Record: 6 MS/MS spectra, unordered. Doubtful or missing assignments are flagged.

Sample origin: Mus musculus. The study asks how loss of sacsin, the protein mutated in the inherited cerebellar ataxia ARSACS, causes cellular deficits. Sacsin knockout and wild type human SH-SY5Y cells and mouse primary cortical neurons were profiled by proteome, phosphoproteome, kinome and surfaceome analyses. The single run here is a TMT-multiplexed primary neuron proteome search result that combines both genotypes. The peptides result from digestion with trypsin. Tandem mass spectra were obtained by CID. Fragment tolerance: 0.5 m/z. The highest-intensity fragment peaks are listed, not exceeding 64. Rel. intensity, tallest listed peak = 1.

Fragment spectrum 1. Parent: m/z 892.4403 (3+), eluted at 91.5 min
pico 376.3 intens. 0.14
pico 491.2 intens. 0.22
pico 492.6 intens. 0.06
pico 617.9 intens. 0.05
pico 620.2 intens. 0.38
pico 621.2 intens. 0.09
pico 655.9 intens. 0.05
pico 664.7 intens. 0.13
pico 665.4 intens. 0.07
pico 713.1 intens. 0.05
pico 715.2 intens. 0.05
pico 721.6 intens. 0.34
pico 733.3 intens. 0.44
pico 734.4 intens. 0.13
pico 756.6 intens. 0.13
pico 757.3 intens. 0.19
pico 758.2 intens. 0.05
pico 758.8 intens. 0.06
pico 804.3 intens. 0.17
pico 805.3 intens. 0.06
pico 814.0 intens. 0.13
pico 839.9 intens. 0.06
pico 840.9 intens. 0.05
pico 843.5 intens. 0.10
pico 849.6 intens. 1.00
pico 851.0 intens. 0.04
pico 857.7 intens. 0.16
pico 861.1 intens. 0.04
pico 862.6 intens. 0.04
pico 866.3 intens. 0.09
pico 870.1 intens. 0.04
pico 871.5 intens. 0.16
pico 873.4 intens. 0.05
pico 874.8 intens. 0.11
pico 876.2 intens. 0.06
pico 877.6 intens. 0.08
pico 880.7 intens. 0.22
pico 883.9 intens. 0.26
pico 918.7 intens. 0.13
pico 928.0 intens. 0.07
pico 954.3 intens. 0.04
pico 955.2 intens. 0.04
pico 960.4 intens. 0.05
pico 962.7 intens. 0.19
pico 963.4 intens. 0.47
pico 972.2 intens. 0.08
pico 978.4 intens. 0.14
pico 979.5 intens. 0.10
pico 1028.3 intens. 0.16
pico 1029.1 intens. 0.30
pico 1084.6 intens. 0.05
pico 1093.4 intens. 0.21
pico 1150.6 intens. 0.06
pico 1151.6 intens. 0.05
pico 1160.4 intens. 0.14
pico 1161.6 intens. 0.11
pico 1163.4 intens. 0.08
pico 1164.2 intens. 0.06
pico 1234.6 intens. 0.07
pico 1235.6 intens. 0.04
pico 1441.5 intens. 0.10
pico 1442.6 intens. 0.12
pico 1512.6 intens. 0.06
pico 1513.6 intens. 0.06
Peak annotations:
  376.3 y1
  491.2 y2
  620.2 y3
  733.3 y4
  804.3 y5
  978.4 y7
  1163.4 y9
  1234.6 y10
  617.9 y10^2+
  1160.4 b8
  664.7 b10^2+
  1441.5 b11
  721.6 b11^2+
  1512.6 b12
  757.3 b12^2+
  814.0 b13^2+
  849.6 b14^2+
  972.2 b17^2+
  1093.4 b19^2+
  1150.6 b20^2+
  873.4 y6-H2O
  960.4 y7-H2O
  655.9 b10-H2O^2+
  883.9 b15-H2O^2+
  963.4 b17-H2O^2+
  1028.3 b7-H2O or b18^2+
  621.2 y3 isotope
  734.4 y4 isotope
  805.3 y5 isotope
  979.5 y7 isotope
  1161.6 b8 isotope
  1164.2 y9 isotope
  1235.6 y10 isotope
  1513.6 b12 isotope
ID: (tmt)-AEEDEENNPALANASSALEDK(tmt) (confidence 90%)
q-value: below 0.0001
Order not shown by the fragments: A1-N8, P9-A10

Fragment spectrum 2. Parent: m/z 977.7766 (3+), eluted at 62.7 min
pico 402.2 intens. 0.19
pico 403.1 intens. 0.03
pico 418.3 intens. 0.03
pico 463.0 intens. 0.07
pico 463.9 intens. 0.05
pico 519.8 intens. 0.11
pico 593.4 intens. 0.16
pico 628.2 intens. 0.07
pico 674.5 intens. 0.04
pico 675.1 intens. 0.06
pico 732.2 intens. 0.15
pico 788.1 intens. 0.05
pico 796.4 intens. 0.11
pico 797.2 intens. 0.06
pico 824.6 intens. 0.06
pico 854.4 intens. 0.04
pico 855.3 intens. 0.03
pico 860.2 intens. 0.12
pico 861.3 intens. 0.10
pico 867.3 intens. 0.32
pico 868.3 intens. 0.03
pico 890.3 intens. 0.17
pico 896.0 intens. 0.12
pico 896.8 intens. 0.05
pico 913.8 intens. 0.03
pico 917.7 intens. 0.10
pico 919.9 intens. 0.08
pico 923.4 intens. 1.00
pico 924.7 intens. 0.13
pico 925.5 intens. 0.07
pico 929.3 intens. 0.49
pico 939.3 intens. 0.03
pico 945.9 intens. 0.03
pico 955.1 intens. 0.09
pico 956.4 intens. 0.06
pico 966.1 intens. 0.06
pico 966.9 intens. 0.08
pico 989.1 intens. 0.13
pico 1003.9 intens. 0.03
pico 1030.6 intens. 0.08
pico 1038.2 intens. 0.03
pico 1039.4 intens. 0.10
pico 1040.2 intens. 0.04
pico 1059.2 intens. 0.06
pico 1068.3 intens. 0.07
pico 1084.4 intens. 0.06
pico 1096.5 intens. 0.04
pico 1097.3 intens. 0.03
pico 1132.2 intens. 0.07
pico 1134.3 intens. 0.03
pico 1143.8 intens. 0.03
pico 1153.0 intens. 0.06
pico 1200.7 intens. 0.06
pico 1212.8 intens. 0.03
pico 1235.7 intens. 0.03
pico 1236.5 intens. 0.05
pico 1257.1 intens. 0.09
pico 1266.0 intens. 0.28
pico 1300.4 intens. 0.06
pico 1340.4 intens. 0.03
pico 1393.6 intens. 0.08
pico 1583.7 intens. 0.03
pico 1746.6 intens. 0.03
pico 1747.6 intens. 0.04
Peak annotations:
  854.4 y9
  1084.4 y11
  1583.7 y15
  1746.6 y16
  1003.9 y18^2+
  1266.0 y22^2+
  402.2 b2
  628.2 b4
  519.8 b7^2+
  593.4 b8^2+
  732.2 b10^2+
  796.4 b11^2+
  860.2 b12^2+
  924.7 b13^2+
  989.1 b14^2+
  1039.4 b15^2+
  1096.5 b17^2+
  1132.2 b18^2+
  1200.7 b19^2+
  1300.4 b21^2+
  867.3 b21^3+
  896.0 b22^3+
  929.3 b23^3+
  890.3 b22-H2O^3+
  923.4 b23-H2O^3+
  403.1 b2 isotope
  1747.6 y16 isotope
ID: (tmt)-GDPEC(cam)HLFYNEQQETGGAHAQSVQ (confidence 99%)
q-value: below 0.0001
Order not shown by the fragments: G1-D2, P3-E4, C5-H6, A20-Q21

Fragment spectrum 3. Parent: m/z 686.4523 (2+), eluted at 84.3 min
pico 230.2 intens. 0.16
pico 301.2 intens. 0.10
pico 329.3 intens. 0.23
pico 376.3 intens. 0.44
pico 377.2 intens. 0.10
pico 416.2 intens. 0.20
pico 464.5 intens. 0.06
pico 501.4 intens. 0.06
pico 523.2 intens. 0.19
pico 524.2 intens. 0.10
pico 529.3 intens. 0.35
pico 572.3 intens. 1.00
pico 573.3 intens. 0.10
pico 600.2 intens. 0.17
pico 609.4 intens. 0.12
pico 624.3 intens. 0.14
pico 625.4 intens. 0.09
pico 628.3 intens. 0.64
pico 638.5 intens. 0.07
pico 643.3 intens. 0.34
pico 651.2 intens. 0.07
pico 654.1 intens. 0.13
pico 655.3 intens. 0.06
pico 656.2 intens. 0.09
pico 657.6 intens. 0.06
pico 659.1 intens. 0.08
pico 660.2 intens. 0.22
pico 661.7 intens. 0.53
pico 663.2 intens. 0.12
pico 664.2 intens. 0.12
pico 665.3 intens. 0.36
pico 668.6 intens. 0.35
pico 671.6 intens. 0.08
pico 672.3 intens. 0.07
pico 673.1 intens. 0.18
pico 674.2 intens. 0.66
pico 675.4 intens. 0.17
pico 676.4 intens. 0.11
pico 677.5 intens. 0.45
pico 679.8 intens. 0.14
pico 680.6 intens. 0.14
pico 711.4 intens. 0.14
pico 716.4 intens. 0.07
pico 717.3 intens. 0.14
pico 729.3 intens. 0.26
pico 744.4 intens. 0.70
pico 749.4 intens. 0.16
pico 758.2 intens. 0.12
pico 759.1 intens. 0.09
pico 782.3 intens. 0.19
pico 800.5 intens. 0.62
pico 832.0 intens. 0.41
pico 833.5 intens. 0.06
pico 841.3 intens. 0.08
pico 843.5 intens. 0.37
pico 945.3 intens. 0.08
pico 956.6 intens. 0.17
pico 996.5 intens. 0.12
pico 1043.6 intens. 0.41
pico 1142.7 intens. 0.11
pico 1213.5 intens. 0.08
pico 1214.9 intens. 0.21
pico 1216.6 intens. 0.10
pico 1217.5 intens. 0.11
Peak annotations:
  376.3 y1
  572.3 y3
  643.3 y4
  744.4 y5
  843.5 y6
  956.6 y7
  1043.6 y8
  329.3 b1
  416.2 b2
  529.3 b3
  628.3 b4
  729.3 b5
  800.5 b6
  996.5 b8
  711.4 b5-H2O
  782.3 b6-H2O
  301.2 a1
  501.4 a3
  677.5 parent-H2O^2+
  377.2 y1 isotope
  573.3 y3 isotope
ID: (tmt)-VSLVTAPVK(tmt) (confidence 99%)
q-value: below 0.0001
Order not shown by the fragments: P7-V8

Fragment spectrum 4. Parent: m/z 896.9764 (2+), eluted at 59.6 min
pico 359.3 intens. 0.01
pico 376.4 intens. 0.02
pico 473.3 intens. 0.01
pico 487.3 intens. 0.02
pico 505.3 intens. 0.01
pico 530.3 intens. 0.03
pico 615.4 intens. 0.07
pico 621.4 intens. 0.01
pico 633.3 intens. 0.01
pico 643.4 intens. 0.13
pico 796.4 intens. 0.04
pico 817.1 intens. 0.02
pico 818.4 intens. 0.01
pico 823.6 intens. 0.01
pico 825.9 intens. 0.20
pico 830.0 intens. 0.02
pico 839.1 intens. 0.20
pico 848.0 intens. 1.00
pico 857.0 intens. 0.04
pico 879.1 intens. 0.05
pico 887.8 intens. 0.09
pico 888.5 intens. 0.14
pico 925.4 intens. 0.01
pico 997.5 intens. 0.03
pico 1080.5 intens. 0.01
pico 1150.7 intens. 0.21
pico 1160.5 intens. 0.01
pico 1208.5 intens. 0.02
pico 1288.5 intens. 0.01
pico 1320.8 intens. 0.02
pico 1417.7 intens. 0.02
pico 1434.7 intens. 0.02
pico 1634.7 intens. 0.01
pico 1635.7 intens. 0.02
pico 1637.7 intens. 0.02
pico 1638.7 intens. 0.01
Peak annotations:
  505.3 y2
  796.4 y4
  1150.7 y7
  530.3 b3
  643.4 b4
  997.5 b7
  887.8 parent-H2O^2+
ID: (tmt)-ENGLPQEYQEK(tmt) (confidence 99%)
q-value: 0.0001
Order not shown by the fragments: E1-G3, P5-E7, Y8-Q9, E10-K11

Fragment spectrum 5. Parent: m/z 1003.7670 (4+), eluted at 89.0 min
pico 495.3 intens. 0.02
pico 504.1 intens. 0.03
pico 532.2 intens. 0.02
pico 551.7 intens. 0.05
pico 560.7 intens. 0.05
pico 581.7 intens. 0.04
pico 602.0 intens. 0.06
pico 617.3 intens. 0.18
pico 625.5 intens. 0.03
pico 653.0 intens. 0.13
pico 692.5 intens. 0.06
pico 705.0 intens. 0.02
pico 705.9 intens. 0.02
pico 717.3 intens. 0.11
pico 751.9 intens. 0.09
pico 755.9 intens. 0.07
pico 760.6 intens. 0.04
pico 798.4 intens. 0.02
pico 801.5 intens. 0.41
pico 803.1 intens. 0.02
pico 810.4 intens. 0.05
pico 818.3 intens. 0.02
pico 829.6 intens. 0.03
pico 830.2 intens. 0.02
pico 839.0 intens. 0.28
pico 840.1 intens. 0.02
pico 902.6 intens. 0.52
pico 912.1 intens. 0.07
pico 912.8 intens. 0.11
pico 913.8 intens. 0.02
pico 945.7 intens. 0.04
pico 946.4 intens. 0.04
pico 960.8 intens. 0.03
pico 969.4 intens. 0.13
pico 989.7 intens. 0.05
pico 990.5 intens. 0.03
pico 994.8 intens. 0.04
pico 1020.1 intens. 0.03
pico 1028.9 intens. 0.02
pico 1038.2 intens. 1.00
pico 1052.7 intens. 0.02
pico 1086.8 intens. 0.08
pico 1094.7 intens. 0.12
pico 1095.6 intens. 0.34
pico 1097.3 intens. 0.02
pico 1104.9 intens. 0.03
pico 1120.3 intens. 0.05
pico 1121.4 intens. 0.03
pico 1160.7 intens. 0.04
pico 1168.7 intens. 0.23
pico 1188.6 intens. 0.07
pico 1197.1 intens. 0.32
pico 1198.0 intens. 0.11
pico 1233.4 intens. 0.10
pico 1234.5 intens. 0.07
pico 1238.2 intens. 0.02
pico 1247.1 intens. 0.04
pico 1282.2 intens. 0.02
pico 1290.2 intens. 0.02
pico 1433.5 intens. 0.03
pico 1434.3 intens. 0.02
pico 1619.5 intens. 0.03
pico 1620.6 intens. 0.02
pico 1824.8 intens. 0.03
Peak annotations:
  625.5 y9^2+
  755.9 y11^2+
  902.6 y14^2+
  1038.2 y17^2+
  1168.7 y19^2+
  1197.1 y20^2+
  1290.2 y22^2+
  532.2 b4
  1233.4 b10
  617.3 b10^2+
  653.0 b11^2+
  717.3 b12^2+
  839.0 b15^2+
  912.8 b16^2+
  969.4 b17^2+
  1234.5 b10 isotope
ID: (tmt)-GGTSPYNTLIAESVGFNPSSPPVFNSPGSYREPK(tmt) (confidence 90%)
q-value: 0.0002
Order not shown by the fragments: G1-S4, P5-I10, S13-V14, P18-S20, P21-V23, F24-N25, S26-K34

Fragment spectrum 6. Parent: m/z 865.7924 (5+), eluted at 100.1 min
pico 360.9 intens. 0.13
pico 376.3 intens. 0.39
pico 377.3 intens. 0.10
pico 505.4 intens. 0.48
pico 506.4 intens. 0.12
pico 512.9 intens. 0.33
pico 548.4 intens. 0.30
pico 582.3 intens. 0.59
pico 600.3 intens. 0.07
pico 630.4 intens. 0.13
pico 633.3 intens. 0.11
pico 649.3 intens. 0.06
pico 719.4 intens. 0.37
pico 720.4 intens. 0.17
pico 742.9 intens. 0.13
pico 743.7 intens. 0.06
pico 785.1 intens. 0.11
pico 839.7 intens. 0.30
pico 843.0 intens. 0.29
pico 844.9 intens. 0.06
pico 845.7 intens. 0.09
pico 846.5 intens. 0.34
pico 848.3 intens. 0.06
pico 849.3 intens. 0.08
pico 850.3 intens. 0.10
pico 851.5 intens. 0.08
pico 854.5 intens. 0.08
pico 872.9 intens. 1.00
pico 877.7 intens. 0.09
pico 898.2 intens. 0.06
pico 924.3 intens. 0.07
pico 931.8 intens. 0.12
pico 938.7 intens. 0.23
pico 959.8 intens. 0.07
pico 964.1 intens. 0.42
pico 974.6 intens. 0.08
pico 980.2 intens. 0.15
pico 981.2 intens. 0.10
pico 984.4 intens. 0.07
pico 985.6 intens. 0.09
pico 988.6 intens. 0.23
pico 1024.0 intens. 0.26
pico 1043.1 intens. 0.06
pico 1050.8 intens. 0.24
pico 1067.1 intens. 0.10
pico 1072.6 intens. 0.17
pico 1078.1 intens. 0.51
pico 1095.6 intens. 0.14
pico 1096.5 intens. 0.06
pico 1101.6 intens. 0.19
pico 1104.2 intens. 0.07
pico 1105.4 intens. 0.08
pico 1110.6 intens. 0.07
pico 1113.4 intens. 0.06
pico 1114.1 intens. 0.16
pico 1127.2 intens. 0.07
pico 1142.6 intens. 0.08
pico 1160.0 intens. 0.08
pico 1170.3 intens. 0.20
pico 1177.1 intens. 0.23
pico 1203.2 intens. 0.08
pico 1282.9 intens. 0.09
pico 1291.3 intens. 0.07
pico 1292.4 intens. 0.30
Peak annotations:
  376.3 y1
  505.4 y2
  633.3 y3
  360.9 y4^2+
  938.7 y13^2+
  1050.8 y15^2+
  600.3 b4
  512.9 b7^2+
  1095.6 b8
  548.4 b8^2+
  872.9 b11^2+
  985.6 b13^2+
  1078.1 b15^2+
  1110.6 y7-NH3
  1072.6 y17-H3PO4^2+
  582.3 b4-H2O
  1177.1 b18-H3PO4^2+
  846.5 parent-H3PO4^5+
  377.3 y1 isotope
  506.4 y2 isotope
  1096.5 b8 isotope
ID: (tmt)-TPGDFNYAYQK(tmt)PENAAGS(ph)PDEEDYDYESQEK(tmt) (confidence 80%); else (tmt)-TPGDFNYAYQK(tmt)PENAAGSPDEEDY(ph)DYESQEK(tmt) (confidence 10%)
The peaks do not settle the modification site.